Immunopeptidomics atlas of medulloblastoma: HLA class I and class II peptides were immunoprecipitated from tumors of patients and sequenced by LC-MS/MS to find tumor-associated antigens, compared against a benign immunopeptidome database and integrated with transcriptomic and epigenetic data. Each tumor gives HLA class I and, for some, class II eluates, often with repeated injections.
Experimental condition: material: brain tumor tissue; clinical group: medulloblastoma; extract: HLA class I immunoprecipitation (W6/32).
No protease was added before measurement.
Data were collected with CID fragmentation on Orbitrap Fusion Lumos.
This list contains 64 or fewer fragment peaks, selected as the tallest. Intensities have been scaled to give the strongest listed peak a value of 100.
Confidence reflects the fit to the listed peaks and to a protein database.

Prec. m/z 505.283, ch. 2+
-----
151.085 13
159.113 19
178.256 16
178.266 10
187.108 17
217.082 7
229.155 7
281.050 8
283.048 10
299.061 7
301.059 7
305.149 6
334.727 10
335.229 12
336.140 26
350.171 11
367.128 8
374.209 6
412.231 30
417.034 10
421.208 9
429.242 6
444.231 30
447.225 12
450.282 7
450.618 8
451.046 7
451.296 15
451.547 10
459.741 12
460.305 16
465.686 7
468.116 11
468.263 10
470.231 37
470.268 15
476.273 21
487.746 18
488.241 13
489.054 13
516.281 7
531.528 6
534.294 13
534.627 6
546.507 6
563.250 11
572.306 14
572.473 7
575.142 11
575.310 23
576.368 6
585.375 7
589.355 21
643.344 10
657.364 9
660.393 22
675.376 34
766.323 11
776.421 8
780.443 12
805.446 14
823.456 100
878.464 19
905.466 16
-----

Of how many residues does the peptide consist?
Residues: 9.

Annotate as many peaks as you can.
y4 476.27
y5 589.36
y6 660.39
y7 823.46
y7^2+ 412.23
b2 187.11
b3 350.17
b4 421.21
b5 534.29
b8 878.46
y7-H2O 805.45
b5-H2O 516.28
a2 159.11

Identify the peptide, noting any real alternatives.
SVYALKDTL
Reliability: confident
Likely also present: LLM(ox)TSLTES (2+, m/z 505.76): y3 336.14, b3 374.21, b6 675.38, b7 776.42, b8 905.47